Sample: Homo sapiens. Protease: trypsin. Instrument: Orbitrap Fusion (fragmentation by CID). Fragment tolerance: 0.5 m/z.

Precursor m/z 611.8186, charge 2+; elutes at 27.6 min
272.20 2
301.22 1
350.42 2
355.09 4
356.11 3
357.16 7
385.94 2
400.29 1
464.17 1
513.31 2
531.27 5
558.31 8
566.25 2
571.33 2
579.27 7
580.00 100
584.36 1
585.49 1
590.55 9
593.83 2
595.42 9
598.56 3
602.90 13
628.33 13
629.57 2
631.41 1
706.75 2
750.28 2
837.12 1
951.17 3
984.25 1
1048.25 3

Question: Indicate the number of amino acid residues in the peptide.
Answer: A total of 9 residues.

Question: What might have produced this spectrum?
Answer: (tmt)-AVIDGM(ox)TDR
Probability correct: 99%
Close rivals: none found

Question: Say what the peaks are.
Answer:
y5: 595.42
b4: 628.33
b8: 1048.25
precursor-18^2+: 602.90

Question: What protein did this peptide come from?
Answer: Tetratricopeptide repeat protein 27 (TTC27, Q6P3X3), residues 674 to 682.

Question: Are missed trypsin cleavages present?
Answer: Count: 0.

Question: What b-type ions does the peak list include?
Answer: b4 and b8.